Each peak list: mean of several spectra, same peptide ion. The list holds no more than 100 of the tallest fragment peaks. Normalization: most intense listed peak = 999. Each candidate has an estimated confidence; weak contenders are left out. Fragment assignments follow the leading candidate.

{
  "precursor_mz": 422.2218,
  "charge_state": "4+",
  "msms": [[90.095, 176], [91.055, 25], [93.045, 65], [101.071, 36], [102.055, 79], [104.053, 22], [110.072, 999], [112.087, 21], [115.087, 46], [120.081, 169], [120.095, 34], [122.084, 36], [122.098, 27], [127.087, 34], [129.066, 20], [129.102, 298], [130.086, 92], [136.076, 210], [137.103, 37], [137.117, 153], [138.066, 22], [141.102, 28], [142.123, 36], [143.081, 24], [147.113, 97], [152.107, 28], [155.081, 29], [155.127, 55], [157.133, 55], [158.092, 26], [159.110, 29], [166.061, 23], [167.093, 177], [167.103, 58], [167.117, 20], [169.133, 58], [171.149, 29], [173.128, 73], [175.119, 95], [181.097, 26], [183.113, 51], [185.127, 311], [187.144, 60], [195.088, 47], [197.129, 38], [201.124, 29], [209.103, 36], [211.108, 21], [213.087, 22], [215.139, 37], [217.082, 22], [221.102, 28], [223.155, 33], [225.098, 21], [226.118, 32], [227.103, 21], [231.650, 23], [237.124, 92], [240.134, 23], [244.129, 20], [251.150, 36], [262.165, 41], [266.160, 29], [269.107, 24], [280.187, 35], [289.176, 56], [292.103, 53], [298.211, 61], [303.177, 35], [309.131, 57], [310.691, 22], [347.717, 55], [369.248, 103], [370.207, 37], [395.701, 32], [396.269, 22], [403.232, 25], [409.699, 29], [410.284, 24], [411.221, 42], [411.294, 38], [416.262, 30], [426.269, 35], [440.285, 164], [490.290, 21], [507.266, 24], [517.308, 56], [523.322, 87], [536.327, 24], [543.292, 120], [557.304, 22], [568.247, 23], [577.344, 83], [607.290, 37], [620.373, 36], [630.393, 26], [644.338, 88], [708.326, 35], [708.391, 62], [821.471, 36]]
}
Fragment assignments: 104.05 immonium M, 110.07 immonium H, 211.11 b2-NH3, 409.70 b7++, 416.26 y3
Proposed sequence: LNHSAT[Carbamidomethyl]HLMHAALR[Carbamidomethyl] (prob. 60%)

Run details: The material is from Escherichia coli. Note that fragmentation was by HCD.